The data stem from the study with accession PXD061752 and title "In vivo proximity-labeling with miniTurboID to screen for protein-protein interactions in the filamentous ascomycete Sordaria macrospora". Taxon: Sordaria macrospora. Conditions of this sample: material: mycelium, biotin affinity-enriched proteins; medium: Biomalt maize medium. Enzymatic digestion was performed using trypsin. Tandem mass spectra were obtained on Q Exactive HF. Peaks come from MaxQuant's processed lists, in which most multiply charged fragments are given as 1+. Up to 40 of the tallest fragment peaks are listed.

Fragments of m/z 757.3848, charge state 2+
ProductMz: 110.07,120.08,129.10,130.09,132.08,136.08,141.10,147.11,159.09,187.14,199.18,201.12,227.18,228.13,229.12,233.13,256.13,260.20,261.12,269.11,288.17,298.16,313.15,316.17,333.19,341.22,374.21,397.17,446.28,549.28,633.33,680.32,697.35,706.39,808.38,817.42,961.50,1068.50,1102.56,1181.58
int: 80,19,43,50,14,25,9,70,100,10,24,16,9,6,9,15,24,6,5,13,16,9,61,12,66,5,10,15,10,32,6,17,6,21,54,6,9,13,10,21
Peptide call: [Formyl]-NLGVHMQPYLWK (90%)
Elemental formula: C71H104N18O17S
Calculated monoisotopic mass: 1512.7548 Da
Precursor mass error: +0.2 ppm
Share of listed intensity explained: 82%
Protein match: Small ribosomal subunit protein uS2 (RPS0, A0A8S8ZKC6)
Taxon: Sordaria macrospora
Residues the ladder does not order: N1-L2, P8-Y9
Peak labels:
147.11 y1 +K
333.19 y2 +W
446.28 y3 +L
706.39 y5 +PY
1102.56 y8 +HMQ
256.13 b2 +[Formyl]-NL
313.15 b3 +G
549.28 b5 +VH
680.32 b6 +M
808.38 b7 +Q
1068.50 b9 +PY
1181.58 b10 +L
129.10 y1-H2O
130.09 y1-NH3
316.17 y2-NH3
817.42 y6-NH3
228.13 a2
233.13 PY-CO internal
261.12 PY internal
269.11 HM internal
374.21 PYL internal
397.17 HMQ internal
110.07 immonium H
136.08 immonium Y
159.09 immonium W